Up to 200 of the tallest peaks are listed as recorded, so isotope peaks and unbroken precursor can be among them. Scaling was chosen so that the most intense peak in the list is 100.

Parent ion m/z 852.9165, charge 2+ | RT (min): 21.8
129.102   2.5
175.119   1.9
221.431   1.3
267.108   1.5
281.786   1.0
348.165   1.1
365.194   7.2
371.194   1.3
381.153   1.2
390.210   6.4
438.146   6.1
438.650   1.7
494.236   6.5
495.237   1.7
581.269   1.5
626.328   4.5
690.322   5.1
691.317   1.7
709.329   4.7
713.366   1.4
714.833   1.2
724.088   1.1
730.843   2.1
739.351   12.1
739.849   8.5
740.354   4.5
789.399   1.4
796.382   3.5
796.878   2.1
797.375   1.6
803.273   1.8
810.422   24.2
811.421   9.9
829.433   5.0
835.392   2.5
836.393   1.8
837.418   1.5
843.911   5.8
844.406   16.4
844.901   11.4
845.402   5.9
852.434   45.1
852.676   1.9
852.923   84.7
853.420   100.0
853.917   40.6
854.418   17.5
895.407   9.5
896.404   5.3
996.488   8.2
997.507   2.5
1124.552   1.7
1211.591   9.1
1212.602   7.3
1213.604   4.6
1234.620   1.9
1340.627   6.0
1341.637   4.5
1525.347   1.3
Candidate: INHESQWPSHVSQR, probability 0.99
Modifications: none | Calculated mass: 1703.8128 Da | Precursor mass error: +3.3 ppm | Intensity explained: 37% | Backbone bonds with an ion: 10 of 13 | Protein: AT-rich interactive domain-containing protein 1B (ARID1B, Q8NFD5) | Observed mass: 1703.818 Da | Order not fixed by the main ion series: S9-V11, S12-Q13
Fragment annotation:
y1	175.119
int(HE)	267.108
b3-17	348.165
b3	365.194
int(NHE)	381.153
y3	390.210
b4	494.236
b4 iso1	495.237
b5	581.269
b6	709.329
y6	713.366
y12-17(2+)	730.843
y12(2+)	739.351
y12(2+) iso1	739.849
y12(2+) iso2	740.354
y13(2+)	796.382
y13(2+) iso1	796.878
y13(2+) iso2	797.375
y7	810.422
y7 iso1	811.421
p-18(2+)	843.911
p-17(2+)	844.406
p-17(2+) iso1	844.901
p-17(2+) iso2	845.402
b7	895.407
b7 iso1	896.404
y8	996.488
y9	1124.552
y10	1211.591
y10 iso1	1212.602
y10 iso2	1213.604
y11	1340.627
y11 iso1	1341.637

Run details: Species of origin: Homo sapiens. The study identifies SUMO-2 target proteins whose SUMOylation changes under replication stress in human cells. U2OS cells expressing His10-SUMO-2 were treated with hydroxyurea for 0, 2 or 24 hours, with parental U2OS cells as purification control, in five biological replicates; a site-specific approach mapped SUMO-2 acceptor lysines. Experimental condition: strain: U2OS; treatment: untreated; time: 0 h; extract: His10-SUMO-2 conjugate purification (denaturing). Protein digestion was performed with trypsin. Fragmented using HCD.